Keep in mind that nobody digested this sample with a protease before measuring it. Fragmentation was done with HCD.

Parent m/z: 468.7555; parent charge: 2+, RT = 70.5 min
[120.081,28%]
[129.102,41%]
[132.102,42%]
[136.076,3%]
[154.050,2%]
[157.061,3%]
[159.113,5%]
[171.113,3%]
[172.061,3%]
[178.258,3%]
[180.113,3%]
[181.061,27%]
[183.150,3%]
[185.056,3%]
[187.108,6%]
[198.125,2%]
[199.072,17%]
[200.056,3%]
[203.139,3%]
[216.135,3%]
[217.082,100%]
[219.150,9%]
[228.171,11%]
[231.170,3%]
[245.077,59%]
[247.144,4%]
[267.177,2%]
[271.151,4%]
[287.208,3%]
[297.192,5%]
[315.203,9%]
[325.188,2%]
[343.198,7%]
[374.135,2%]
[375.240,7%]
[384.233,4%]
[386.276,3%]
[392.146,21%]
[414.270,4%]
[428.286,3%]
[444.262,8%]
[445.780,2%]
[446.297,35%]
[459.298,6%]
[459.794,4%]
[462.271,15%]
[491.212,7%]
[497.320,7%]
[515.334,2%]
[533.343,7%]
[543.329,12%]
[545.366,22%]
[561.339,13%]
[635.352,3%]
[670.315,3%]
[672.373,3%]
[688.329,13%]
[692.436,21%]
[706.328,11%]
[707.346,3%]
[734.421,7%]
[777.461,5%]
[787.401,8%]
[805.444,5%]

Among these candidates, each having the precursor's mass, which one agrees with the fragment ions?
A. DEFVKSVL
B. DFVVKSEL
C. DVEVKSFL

A; DEFVKSVL. Totals of matched b and y ions: 8 for A, 1 for B and 2 for C.

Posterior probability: 0.95
Peaks accounted for: 120.08 immonium F; 132.10 y1; 159.11 int SV-CO; 187.11 int SV; 198.13 int KS-H2O; 216.14 int KS; 217.08 a2; 219.15 int FV-CO; 228.17 int VK; 231.17 y2; 245.08 b2; 247.14 int FV; 297.19 int VKS-H2O; 315.20 int VKS; 374.14 b3-H2O; 375.24 int FVK; 392.15 b3; 414.27 int VKSV; 428.29 y4-H2O; 446.30 y4; 462.27 int FVKS; 491.21 b4; 545.37 y5; 688.33 b6-H2O; 692.44 y6; 787.40 b7-H2O